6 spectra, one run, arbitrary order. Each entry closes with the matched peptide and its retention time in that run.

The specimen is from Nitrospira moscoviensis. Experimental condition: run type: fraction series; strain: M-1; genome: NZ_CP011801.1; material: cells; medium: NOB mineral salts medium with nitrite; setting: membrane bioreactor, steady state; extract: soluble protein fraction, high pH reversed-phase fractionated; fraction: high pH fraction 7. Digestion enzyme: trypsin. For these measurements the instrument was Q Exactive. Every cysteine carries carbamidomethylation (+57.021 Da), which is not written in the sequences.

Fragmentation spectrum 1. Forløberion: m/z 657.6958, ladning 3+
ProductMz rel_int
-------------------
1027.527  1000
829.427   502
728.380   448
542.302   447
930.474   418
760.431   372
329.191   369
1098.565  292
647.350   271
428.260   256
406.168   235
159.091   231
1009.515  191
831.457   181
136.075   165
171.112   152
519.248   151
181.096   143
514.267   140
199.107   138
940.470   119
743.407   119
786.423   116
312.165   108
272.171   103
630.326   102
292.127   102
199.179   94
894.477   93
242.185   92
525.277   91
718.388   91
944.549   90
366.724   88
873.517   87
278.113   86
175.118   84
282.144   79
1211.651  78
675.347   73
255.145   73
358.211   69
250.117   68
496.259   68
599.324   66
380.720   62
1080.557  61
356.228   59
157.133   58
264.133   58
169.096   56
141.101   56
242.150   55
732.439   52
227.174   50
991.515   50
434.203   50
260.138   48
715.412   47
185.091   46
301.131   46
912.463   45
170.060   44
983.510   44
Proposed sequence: IKNYQIIAPTTWNVGPR, confident
Fragment annotation: 136.08: imm. Y; 141.10: internal-AP-CO; 159.09: imm. W; 169.10: internal-AP; 171.11: internal-PT-CO; 175.12: y1; 181.10: internal-PT-H2O; 199.11: internal-PT; 199.18: internal-II-CO; 227.17: internal-II; 242.15: internal-QI; 242.19: b2; 250.12: internal-NY-CO; 255.15: y2-NH3; 264.13: internal-YQ-CO; 272.17: y2; 278.11: internal-NY; 292.13: internal-YQ; 301.13: internal-WN; 312.17: y3-NH3; 329.19: y3; 356.23: b3; 380.72: b6 2+; 406.17: internal-NYQ; 428.26: y4; 514.27: y9 2+; 525.28: y5-NH3; 542.30: y5; 630.33: b5-NH3; 647.35: b5; 718.39: y13-NH3 2+; 728.38: y6; 732.44: a6; 743.41: b6-NH3; 760.43: b6; 829.43: y7; 873.52: b7; 912.46: y8-H2O; 930.47: y8; 944.55: b8; 1009.52: y9-H2O; 1027.53: y9; 1080.56: y10-H2O; 1098.57: y10; 1211.65: y11
Elution time: 65.7 minutes

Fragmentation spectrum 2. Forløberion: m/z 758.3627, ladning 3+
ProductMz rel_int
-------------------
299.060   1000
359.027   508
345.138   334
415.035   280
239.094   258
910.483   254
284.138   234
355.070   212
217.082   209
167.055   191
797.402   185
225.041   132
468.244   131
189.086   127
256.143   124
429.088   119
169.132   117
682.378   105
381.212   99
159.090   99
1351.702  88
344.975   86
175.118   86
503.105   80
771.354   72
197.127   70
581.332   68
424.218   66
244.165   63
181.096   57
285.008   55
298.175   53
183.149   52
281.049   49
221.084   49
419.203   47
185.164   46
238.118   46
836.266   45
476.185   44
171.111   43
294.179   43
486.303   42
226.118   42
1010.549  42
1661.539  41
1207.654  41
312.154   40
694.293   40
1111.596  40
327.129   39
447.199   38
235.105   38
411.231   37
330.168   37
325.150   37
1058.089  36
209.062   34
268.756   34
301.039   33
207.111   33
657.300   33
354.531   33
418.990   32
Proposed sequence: SEQMPWYSGPTVLDTLSSFK, confident
Fragment annotation: 159.09: imm. W; 189.09: a2; 217.08: b2; 294.18: y2; 298.18: internal-PTV; 312.15: internal-LDT-H2O; 327.13: b3-H2O; 330.17: internal-LDT; 345.14: b3; 381.21: y3; 447.20: internal-PWY; 468.24: y4; 476.19: b4; 581.33: y5; 682.38: y6; 797.40: y7; 910.48: y8; 1207.65: y11; 1351.70: y13
Elution time: 102.4 minutes

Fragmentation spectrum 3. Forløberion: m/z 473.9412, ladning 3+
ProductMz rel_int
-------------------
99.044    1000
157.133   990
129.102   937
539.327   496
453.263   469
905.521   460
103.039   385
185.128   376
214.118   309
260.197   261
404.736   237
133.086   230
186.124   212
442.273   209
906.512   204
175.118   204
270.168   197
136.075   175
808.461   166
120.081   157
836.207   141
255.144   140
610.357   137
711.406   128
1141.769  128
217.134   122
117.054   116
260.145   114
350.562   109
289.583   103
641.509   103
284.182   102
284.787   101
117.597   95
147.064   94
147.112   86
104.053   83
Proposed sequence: ALAMKPPTAPGLPR, confident
Fragment annotation: 104.05: imm. M; 157.13: a2; 175.12: y1; 185.13: b2; 255.14: y2-NH3; 270.17: y5 2+; 404.74: y8 2+; 442.27: y4; 453.26: y9 2+; 539.33: y5; 610.36: y6; 711.41: y7; 808.46: y8; 905.52: y9
Elution time: 48.1 minutes

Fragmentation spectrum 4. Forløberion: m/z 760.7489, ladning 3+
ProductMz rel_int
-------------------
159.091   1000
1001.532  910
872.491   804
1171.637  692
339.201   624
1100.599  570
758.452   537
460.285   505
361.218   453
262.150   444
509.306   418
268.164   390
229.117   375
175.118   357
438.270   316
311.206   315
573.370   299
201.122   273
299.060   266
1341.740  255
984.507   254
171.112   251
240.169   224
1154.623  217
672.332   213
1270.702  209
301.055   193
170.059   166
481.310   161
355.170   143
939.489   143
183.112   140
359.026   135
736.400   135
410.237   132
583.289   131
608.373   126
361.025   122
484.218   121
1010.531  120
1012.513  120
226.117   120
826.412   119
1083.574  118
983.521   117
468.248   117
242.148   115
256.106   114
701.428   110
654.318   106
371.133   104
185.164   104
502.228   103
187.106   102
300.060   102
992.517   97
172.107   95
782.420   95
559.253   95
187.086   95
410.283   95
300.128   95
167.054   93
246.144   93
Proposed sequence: LDWSVAPGIAVAVENGQIVVSR, confident
Fragment annotation: 159.09: imm. W; 171.11: internal-VA; 172.11: y3-H2O 2+; 175.12: y1; 187.11: internal-SV; 201.12: a2; 226.12: internal-APG; 229.12: b2; 242.15: internal-QI; 262.15: y2; 268.16: internal-VAP; 300.13: internal-NGQ; 339.20: internal-APGI; 361.22: y3; 438.27: internal-PGIAV; 460.29: y4; 484.22: b4-H2O; 502.23: b4; 509.31: internal-PGIAVA; 573.37: y5; 583.29: b5-H2O; 654.32: b6-H2O; 672.33: b6; 701.43: y6; 758.45: y7; 826.41: b8; 872.49: y8; 939.49: b9; 983.52: y9-H2O; 984.51: y9-NH3; 992.52: b10-H2O; 1001.53: y9; 1010.53: b10; 1083.57: y10-NH3; 1100.60: y10; 1171.64: y11; 1270.70: y12; 1341.74: y13
Elution time: 102.6 minutes

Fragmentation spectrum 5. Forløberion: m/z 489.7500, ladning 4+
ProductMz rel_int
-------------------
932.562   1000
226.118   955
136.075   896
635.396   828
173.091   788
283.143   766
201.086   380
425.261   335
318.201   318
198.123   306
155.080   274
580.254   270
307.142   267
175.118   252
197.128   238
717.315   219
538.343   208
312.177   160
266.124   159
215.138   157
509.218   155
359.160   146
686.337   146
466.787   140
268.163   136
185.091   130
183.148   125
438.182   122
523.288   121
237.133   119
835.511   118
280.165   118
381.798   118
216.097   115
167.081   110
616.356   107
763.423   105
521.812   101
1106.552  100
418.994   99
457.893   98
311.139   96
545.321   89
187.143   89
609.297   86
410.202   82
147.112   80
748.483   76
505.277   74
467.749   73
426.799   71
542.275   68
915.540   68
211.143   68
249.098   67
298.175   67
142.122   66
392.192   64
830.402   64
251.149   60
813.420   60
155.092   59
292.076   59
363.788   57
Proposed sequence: AELTAVHQYLLHAAMCK, confident
Fragment annotation: 136.08: imm. Y; 147.11: y1; 173.09: a2; 201.09: b2; 307.14: y2; 359.16: y6 2+; 438.18: y3; 457.89: y11 3+; 509.22: y4; 580.25: y5; 609.30: y10-NH3 2+; 686.34: y11 2+; 717.32: y6; 830.40: y7; 1106.55: y9
Elution time: 61.6 minutes

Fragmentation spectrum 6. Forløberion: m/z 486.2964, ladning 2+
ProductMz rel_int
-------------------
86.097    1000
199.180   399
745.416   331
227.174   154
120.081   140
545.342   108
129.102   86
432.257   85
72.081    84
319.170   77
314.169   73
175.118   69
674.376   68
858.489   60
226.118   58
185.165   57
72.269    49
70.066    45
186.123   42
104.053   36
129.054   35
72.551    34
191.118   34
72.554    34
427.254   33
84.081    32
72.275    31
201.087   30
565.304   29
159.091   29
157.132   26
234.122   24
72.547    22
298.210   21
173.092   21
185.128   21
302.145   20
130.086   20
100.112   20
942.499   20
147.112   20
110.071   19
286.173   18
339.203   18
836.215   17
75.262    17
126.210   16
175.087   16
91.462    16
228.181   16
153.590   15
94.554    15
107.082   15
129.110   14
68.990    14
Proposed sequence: ILAELLGSR, confident
Fragment annotation: 86.10: imm. L/I; 157.13: internal-LA-CO; 173.09: internal-AE-CO; 175.12: y1; 185.13: internal-LA; 199.18: a2; 201.09: internal-AE; 227.17: b2; 298.21: b3; 302.15: y3-NH3; 314.17: internal-LAE; 319.17: y3; 427.25: b4; 432.26: y4; 545.34: y5; 674.38: y6; 745.42: y7; 858.49: y8
Elution time: 58.6 minutes